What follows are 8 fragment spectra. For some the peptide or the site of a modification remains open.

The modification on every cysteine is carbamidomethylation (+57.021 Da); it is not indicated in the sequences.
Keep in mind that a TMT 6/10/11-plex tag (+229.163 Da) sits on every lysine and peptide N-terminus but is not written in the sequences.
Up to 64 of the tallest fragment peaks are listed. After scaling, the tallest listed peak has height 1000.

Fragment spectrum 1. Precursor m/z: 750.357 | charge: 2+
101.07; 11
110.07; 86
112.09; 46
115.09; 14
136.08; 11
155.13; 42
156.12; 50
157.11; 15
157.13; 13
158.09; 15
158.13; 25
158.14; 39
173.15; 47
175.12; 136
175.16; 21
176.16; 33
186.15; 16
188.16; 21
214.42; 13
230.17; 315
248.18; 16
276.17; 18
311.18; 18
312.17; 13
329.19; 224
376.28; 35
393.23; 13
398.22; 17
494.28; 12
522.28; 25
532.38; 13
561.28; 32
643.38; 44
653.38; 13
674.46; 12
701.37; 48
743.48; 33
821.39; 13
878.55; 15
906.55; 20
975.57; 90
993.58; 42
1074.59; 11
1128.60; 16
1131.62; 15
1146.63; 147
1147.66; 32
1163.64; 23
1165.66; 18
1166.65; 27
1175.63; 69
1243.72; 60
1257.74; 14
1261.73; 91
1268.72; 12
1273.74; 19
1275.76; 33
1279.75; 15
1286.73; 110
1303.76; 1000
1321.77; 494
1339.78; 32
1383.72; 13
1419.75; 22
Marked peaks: 175.12 is y1 +R, 329.19 is y3 +PG, 674.46 is b2 +SK, 157.11 is y1-H2O, 158.09 is y1-NH3, 311.18 is y3-H2O, 312.17 is y3-NH3, 398.22 is y4-H3PO4, 561.28 is y5-H3PO4, 743.48 is b3-H3PO4, 906.55 is b4-H3PO4, 701.37 is parent-H3PO4++, 112.09 is imm. R-NH3, 136.08 is imm. Y, 230.17 is cleaved tag
Interpretation: SKS(ph)YS(ph)PGR
Certainty: fairly confident
Calculated mass: 1498.6988 Da
Protein: Calcium homeostasis endoplasmic reticulum protein (CHERP, Q8IWX8)
Protein's organism: Homo sapiens

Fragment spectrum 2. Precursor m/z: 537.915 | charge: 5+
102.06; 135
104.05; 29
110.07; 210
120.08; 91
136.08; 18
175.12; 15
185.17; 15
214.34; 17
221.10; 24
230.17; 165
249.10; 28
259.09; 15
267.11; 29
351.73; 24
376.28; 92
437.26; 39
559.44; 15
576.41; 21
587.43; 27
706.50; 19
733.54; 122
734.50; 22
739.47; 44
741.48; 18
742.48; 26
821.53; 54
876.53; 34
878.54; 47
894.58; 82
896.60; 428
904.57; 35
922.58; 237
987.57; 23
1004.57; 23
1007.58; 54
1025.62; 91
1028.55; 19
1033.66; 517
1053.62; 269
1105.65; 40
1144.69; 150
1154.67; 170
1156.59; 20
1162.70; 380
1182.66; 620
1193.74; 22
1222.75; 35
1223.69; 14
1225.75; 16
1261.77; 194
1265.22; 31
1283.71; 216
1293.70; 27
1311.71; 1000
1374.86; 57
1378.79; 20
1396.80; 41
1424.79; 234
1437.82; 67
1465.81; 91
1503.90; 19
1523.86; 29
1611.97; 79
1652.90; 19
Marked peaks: 376.28 is y1 +K, 733.54 is y2 +K, 896.60 is y3 +Y, 1033.66 is y4 +H, 1162.70 is y5 +E, 1261.77 is y6 +V, 1374.86 is y7 +L, 1503.90 is y8 +E, 587.43 is b1 +K, 734.50 is b2 +F, 821.53 is b3 +S, 922.58 is b4 +T, 1053.62 is b5 +M, 1182.66 is b6 +E, 1311.71 is b7 +E, 1424.79 is b8 +L, 1523.86 is b9 +V, 1652.90 is b10 +E, 1144.69 is y5-H2O, 904.57 is b4-H2O, 1293.70 is b7-H2O, 559.44 is a1, 706.50 is a2, 894.58 is a4, 1025.62 is a5, 1154.67 is a6, 1283.71 is a7, 1396.80 is a8, 249.10 is int EH-H2O, 259.09 is int EE, 267.11 is int EH, 102.06 is imm. E, 104.05 is imm. M, 110.07 is imm. H, 120.08 is imm. F, 136.08 is imm. Y, 230.17 is cleaved tag
Interpretation: KFSTMEELVEHYKK
Certainty: confident
Calculated mass: 2684.5383 Da
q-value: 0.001
Protein: SH2/SH3 adapter protein NCK1 (NCK1, P16333)
Protein's organism: Homo sapiens

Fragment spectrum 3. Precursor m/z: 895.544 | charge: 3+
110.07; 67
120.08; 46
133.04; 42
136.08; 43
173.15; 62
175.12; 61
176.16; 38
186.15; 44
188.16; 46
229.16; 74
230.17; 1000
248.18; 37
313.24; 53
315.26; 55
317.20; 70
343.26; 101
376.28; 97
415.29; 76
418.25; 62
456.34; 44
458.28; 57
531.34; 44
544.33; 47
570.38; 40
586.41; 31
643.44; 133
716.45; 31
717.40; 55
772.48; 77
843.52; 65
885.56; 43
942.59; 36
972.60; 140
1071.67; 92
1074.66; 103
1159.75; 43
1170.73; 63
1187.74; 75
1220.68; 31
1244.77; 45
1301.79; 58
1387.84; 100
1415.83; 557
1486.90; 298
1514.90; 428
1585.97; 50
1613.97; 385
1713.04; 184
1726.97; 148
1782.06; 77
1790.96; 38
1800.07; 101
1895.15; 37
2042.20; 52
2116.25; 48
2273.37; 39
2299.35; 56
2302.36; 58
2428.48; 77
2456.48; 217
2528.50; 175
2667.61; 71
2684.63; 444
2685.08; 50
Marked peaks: 229.16 is y2 +PL, 586.41 is y3 +K, 643.44 is y4 +G, 772.48 is y5 +E, 885.56 is y6 +L, 972.60 is y7 +S, 1071.67 is y8 +V, 1170.73 is y9 +V, 317.20 is b1 +S, 418.25 is b2 +T, 531.34 is b3 +L, 717.40 is b5 +GE, 1074.66 is b6 +K, 1187.74 is b7 +L, 1244.77 is b8 +G, 1301.79 is b9 +G, 1415.83 is b10 +N, 1514.90 is b11 +V, 1613.97 is b12 +V, 1713.04 is b13 +V, 1800.07 is b14 +S, 2042.20 is b16 +LE, 2456.48 is b18 +GK, 1782.06 is b14-H2O, 1895.15 is b15-H2O, 1159.75 is a7, 1387.84 is a10, 1486.90 is a11, 1585.97 is a12, 2428.48 is a18, 2684.63 is parent, 415.29 is int GK, 544.33 is int GEK, 230.17 is cleaved tag
Interpretation: STLGEKLGGNVVVSLEGKPL
Certainty: confident
Calculated mass: 2683.6093 Da
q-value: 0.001
Protein: Cofilin-2 (CFL2, Q9Y281)
Protein's organism: Homo sapiens

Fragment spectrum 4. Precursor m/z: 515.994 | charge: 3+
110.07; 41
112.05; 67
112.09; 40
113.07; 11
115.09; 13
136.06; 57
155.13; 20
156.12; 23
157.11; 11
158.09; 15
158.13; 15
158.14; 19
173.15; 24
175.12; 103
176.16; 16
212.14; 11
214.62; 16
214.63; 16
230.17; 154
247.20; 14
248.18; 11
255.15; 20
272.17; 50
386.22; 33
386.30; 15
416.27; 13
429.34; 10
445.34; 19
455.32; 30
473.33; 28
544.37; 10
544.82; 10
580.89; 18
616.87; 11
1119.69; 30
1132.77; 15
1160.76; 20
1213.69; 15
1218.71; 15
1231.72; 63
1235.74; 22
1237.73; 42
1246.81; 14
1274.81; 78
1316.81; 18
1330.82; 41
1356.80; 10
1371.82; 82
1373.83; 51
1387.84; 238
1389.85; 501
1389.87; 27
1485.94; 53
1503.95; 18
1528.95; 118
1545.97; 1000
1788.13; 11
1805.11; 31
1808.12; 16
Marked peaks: 175.12 is y1 +R, 272.17 is y2 +P, 386.22 is y3 +N, 1160.76 is b4, 580.89 is b4++, 1274.81 is b5 +N, 157.11 is y1-H2O, 158.09 is y1-NH3, 255.15 is y2-NH3, 1132.77 is a4, 1246.81 is a5, 1545.97 is parent, 112.09 is imm. R-NH3, 230.17 is cleaved tag
Interpretation: KSKENPR
Certainty: fairly confident
Calculated mass: 1544.9607 Da
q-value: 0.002
Protein: Transgelin-2 (TAGLN2, P37802)
Protein's organism: Homo sapiens

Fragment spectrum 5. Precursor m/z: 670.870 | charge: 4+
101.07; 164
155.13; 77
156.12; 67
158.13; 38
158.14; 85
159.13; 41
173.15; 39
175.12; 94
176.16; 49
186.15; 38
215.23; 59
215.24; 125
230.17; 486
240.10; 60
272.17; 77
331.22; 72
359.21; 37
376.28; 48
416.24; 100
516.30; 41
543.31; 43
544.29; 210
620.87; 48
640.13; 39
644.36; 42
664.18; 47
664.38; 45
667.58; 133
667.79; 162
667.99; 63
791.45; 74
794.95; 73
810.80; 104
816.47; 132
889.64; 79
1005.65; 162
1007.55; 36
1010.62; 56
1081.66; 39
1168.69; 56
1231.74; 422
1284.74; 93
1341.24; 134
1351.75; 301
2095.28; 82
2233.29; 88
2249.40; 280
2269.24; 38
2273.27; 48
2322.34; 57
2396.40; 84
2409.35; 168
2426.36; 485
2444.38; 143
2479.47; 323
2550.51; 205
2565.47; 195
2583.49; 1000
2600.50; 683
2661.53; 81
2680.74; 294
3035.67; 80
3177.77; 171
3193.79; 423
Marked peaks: 376.28 is y1 +K, 1005.65 is y5, 1231.74 is y7 +PE, 331.22 is b1 +T, 1010.62 is b5, 1081.66 is b6 +A, 1168.69 is b7 +S, 1351.75 is b9-H3PO4, 230.17 is cleaved tag
Interpretation: THKANASNS(ph)PEGNKTK
Certainty: fairly confident
Calculated mass: 2679.4517 Da
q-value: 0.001
Protein: Zinc finger protein 800 (ZNF800, Q2TB10)
Protein's organism: Homo sapiens

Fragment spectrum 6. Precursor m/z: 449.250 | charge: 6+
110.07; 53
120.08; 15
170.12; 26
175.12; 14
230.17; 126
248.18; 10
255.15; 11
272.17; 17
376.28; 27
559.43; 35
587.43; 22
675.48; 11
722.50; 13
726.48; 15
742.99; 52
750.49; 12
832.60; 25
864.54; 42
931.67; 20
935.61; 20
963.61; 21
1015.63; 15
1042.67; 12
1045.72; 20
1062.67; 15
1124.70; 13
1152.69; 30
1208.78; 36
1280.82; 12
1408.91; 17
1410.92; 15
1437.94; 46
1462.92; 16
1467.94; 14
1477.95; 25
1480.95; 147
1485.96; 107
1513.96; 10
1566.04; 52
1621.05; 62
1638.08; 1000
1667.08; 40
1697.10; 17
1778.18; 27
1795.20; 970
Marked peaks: 175.12 is y1 +R, 272.17 is y2 +P, 726.48 is y4 +PK, 255.15 is y2-NH3, 110.07 is imm. H, 230.17 is cleaved tag
Interpretation: HQSDHECEKLEIPKPR
Certainty: tentative

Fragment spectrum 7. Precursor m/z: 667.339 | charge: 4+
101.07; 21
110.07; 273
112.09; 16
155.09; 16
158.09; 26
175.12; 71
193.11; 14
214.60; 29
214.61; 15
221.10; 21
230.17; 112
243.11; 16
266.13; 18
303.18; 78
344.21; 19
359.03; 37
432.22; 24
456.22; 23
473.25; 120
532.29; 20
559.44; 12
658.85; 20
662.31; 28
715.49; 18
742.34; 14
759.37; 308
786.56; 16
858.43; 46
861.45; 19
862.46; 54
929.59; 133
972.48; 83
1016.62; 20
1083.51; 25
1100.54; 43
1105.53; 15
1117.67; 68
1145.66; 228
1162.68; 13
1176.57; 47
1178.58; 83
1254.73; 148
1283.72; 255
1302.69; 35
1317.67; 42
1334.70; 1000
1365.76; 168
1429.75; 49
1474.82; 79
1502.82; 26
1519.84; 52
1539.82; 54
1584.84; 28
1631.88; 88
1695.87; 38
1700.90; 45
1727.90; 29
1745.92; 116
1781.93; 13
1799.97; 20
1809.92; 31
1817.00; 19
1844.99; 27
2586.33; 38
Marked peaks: 175.12 is y1 +R, 303.18 is y2 +Q, 432.22 is y3 +E, 662.31 is y5 +TE, 759.37 is y6 +P, 858.43 is y7 +V, 972.48 is y8 +N, 1100.54 is y9 +Q, 715.49 is b2 +KQ, 929.59 is b4 +VD, 1016.62 is b5 +S, 1145.66 is b6 +E, 1429.75 is b8 +HM(ox), 158.09 is y1-NH3, 742.34 is y6-NH3, 1083.51 is y9-NH3, 1365.76 is b8-CH4SO, 1502.82 is b9-CH4SO, 559.44 is a1, 786.56 is a3, 1117.67 is a6, 101.07 is imm. Q, 110.07 is imm. H, 112.09 is imm. R-NH3, 230.17 is cleaved tag
Interpretation: KQVDSEHM(ox)HQNVPTEEQR
Certainty: confident
Calculated mass: 2665.3284 Da
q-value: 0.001
Protein: Transcriptional regulator ATRX (ATRX, P46100)
Protein's organism: Homo sapiens

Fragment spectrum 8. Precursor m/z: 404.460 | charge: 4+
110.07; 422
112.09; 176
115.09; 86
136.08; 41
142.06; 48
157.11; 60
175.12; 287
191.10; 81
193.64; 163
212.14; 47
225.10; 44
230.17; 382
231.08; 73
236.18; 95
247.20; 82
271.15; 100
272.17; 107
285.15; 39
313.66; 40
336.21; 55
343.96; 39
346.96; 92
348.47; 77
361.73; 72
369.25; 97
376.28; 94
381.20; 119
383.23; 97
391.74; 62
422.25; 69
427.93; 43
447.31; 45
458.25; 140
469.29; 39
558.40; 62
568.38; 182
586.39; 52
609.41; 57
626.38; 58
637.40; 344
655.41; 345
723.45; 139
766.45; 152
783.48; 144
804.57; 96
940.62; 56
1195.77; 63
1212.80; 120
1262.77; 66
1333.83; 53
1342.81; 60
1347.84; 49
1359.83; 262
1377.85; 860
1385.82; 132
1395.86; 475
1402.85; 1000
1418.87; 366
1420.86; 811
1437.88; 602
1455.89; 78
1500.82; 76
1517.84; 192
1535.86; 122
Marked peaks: 175.12 is y1 +R, 272.17 is y2 +P, 193.64 is b1++ +R, 586.39 is b3 +LS, 157.11 is y1-H2O, 568.38 is b3-H2O, 655.41 is b4-H3PO4, 558.40 is a3, 112.09 is imm. R-NH3, 230.17 is cleaved tag
Interpretation: RLSS(ph)PRT(ph)RPR
Certainty: fairly confident
Calculated mass: 1613.8119 Da
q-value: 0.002
Protein: Serine/threonine-protein kinase PRP4 homolog (PRP4K, Q13523)
Protein's organism: Homo sapiens

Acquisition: Organism of origin: Homo sapiens. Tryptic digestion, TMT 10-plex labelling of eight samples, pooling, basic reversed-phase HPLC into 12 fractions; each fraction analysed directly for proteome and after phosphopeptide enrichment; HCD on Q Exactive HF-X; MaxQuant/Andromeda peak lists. Protein cleavage by trypsin. Instrument | Q Exactive HF-X. Processing: isotope clusters collapsed and converted to charge 1; other peaks left as measured.